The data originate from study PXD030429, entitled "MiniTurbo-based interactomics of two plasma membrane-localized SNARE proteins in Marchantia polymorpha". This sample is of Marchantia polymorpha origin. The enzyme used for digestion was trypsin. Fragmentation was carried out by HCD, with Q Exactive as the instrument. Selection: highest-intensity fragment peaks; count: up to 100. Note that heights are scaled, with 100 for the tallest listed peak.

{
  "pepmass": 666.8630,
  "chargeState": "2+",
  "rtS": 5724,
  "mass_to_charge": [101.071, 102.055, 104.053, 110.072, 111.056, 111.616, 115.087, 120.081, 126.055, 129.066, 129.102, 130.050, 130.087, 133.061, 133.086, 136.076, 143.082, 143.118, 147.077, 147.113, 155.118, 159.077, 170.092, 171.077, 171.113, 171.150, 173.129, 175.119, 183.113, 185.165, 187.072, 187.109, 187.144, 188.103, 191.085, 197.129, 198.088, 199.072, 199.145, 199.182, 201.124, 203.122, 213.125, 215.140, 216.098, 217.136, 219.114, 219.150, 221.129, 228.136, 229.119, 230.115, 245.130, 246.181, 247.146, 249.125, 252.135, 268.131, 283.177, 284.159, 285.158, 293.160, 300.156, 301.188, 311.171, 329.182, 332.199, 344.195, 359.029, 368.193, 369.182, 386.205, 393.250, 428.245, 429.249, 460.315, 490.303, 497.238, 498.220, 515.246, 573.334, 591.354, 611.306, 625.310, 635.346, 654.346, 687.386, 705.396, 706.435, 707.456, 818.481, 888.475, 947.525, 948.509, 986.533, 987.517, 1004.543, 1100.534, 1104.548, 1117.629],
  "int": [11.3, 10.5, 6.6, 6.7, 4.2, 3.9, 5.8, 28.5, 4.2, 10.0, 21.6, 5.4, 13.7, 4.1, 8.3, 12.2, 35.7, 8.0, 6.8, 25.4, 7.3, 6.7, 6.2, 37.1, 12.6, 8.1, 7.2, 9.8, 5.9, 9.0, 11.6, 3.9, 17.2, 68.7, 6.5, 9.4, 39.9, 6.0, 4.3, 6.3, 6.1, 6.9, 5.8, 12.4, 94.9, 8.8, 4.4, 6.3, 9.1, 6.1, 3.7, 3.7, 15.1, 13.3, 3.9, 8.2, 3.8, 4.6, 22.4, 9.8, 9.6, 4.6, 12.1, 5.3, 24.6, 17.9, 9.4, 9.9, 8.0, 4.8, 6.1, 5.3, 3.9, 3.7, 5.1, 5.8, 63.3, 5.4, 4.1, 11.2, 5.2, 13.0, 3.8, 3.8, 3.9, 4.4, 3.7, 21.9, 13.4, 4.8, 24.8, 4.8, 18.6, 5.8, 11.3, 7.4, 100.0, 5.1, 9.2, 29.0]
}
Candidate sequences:
1. NTLGELNTPFVK (prob. 0.99)
Molecular formula: C60H97N15O19 | Precursor mass error: +2.2 ppm | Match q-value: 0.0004
Assignments:
- 147.113: y1
- 246.181: y2
- 393.250: y3
- 490.303: y4
- 591.354: y5
- 705.396: y6
- 818.481: y7
- 947.525: y8
- 1004.543: y9
- 1117.629: y10
- 216.098: b2
- 329.182: b3
- 386.205: b4
- 515.246: b5
- 129.102: y1-H2O
- 130.087: y1-NH3
- 573.334: y5-H2O
- 687.386: y6-H2O
- 344.195: y6-H2O^2+
- 986.533: y9-H2O
- 987.517: y9-NH3
- 198.088: b2-H2O
- 199.072: b2-NH3
- 311.171: b3-H2O
- 368.193: b4-H2O
- 369.182: b4-NH3
- 497.238: b5-H2O
- 498.220: b5-NH3
- 611.306: b6-NH3
- 188.103: a2
- 301.188: a3
- 143.118: internal LG-CO
- 159.077: internal GE-CO
- 171.113: internal LG
- 187.072: internal GE
- 187.144: internal TL-CO
- 197.129: internal TL-H2O
- 215.140: internal TL
- 217.136: internal PF-CO
- 219.150: internal FV-CO
- 228.136: internal LN
- 245.130: internal PF
- 247.146: internal FV
- 300.156: internal LGE
- 102.055: Imm-E
- 120.081: Imm-F